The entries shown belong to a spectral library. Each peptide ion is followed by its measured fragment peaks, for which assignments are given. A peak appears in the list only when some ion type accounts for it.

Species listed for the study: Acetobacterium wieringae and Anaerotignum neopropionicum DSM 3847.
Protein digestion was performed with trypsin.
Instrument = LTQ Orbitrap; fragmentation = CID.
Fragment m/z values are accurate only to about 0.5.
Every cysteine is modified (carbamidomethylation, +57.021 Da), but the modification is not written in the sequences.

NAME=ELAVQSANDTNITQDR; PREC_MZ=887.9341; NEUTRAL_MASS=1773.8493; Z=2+
mass/charge | Relative intensity | Ion
290.24 | 6.4 | y2
395.14 | 7.0 | b4-18
413.24 | 3.7 | b4
418.35 | 10.8 | y3
519.30 | 100.0 | y4
520.44 | 13.4 | y4 M+1
523.25 | 6.9 | b5-18
541.36 | 6.0 | b5
610.42 | 4.5 | b6-18
632.41 | 16.5 | y5
681.97 | 24.8 | y12(2+)
731.59 | 19.6 | y13(2+)
746.43 | 20.5 | y6
747.50 | 3.8 | y6 M+1
847.59 | 25.5 | y7
848.71 | 5.3 | y7 M+1
879.06 | 5.2 | prec-18(2+)
928.24 | 8.0 | b9
962.42 | 21.5 | y8
963.59 | 5.7 | y8 M+1
1076.49 | 47.2 | y9
1077.64 | 12.1 | y9 M+1
1126.68 | 4.4 | b11-17
1147.58 | 27.1 | y10
1148.66 | 7.6 | y10 M+1
1216.63 | 5.1 | y11-18
1217.63 | 8.0 | y11-17
1234.68 | 74.0 | y11
1235.55 | 22.4 | y11 M+1
1256.46 | 44.5 | b12
1257.61 | 16.6 | b12 M+1
1344.51 | 5.7 | y12-18
1345.61 | 21.9 | y12-17
1346.73 | 7.7 | y12-17 M+1
1362.58 | 35.3 | y12
1363.70 | 11.4 | y12 M+1
1461.78 | 4.7 | y13
1485.52 | 8.1 | b14
Certainty: near certain

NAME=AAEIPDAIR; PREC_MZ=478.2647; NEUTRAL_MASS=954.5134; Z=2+
mass/charge | Relative intensity | Ion
272.17 | 10.2 | b3
286.25 | 4.7 | y5(2+)
359.43 | 2.3 | y3
385.17 | 26.9 | b4
407.29 | 5.1 | y7(2+)
569.40 | 14.4 | a6
571.39 | 100.0 | y5
684.63 | 10.2 | y6
813.46 | 9.7 | y7
Certainty: near certain

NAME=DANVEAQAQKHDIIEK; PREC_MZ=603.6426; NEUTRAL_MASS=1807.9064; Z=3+
mass/charge | Relative intensity | Ion
187.06 | 3.0 | b2
301.08 | 5.4 | b3
502.56 | 2.7 | y4
541.78 | 17.8 | y9(2+) or y14(3+)
565.54 | 9.6 | y15(3+)
641.11 | 27.7 | y11(2+)
696.42 | 11.3 | y12-18(2+)
705.65 | 100.0 | y12(2+)
745.96 | 2.3 | y13-18(2+)
754.86 | 35.4 | y13(2+)
812.22 | 60.5 | y14(2+)
832.23 | 7.0 | b15(2+)
Certainty: near certain

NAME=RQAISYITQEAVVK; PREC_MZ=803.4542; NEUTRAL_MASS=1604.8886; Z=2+
mass/charge | Relative intensity | Ion
345.42 | 13.7 | y3
527.40 | 36.3 | y5-18
538.26 | 5.7 | b5-18
617.13 | 7.7 | y11-18(2+)
774.61 | 29.1 | y7
794.39 | 22.4 | prec-18(2+)
832.67 | 31.6 | b7
887.71 | 6.3 | y8
1061.70 | 27.0 | b9
1261.92 | 100.0 | b11
Certainty: very likely